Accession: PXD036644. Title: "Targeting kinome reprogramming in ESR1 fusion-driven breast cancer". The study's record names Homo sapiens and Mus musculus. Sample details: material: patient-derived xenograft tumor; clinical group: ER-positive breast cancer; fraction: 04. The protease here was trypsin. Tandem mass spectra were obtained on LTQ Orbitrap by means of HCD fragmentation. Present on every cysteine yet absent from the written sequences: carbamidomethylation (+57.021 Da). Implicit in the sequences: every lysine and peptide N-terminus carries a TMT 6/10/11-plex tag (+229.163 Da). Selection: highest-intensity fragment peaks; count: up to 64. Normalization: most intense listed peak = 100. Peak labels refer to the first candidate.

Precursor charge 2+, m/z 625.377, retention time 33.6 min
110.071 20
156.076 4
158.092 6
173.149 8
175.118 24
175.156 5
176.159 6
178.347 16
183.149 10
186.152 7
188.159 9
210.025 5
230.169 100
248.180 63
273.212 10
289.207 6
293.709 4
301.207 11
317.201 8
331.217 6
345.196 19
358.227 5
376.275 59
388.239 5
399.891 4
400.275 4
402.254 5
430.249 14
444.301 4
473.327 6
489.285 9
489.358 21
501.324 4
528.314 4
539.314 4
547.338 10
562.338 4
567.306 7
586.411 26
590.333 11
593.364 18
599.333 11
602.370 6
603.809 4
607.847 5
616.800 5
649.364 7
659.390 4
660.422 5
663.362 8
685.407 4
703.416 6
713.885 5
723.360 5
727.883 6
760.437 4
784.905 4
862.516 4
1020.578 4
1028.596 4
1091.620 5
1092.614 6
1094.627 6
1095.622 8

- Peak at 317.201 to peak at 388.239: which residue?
  Gap of 71.038 observed, consistent with residue mass 71.037 for alanine (A).

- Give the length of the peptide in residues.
  The peptide is 8 residues long.

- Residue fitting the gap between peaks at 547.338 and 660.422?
  Measured gap 113.084 versus residue mass 113.084: a match to leucine or isoleucine (L/I).

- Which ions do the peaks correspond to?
  376.275 = y(1); 547.338 = y(3); 660.422 = y(4); 862.516 = y(6); 317.201 = b(1); 388.239 = b(2); 489.285 = b(3); 590.333 = b(4); 703.416 = b(5); 760.437 = b(6); 685.407 = b(5)-H2O; 289.207 = a(1); 562.338 = a(4); 230.169 = cleaved tag

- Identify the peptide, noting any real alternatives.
  SATTIGNK
Reliability: 99%
Next best: none